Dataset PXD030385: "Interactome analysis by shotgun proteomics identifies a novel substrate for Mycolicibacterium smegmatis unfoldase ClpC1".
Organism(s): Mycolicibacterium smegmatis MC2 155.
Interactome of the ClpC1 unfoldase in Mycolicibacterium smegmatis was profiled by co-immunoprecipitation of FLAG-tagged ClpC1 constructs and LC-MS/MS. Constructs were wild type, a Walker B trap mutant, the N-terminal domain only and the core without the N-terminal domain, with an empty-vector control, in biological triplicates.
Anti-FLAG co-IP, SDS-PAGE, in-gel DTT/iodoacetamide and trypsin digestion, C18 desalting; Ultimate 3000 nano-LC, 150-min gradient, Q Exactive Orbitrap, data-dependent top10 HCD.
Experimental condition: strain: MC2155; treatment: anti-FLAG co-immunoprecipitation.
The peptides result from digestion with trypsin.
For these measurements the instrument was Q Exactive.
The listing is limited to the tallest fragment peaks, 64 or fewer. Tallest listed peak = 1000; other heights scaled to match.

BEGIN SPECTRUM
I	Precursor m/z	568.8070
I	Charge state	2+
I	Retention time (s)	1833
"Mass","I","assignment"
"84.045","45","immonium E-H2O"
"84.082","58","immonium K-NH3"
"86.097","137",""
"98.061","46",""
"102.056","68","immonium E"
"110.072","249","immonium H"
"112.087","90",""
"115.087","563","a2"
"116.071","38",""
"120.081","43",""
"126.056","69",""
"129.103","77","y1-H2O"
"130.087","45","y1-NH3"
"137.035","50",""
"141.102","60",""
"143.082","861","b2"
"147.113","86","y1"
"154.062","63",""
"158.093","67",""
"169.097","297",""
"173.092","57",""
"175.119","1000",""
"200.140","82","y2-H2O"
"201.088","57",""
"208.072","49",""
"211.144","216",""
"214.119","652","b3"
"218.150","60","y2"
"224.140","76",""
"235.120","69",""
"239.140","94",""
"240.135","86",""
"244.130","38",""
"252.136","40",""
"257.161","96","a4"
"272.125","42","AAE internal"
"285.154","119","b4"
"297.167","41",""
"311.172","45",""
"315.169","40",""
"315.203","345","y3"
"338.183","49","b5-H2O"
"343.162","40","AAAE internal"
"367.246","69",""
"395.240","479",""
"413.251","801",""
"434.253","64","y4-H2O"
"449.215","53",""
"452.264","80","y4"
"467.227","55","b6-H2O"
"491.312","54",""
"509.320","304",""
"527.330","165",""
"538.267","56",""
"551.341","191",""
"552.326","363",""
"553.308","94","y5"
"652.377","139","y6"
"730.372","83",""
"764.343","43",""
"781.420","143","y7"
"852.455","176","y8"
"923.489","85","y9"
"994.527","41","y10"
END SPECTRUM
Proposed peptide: AAAAAEVTHPAK
Estimated confidence: 0.99
Error: +0.8 ppm | Bond coverage: 10 of 11 | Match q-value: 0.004 | Protein: Amino acid carrier protein (MSMEG_1052, A0QRB1) | Measured neutral mass: 1135.599 Da | Specificity: one end was not made by the enzyme | Residues the ladder does not order: none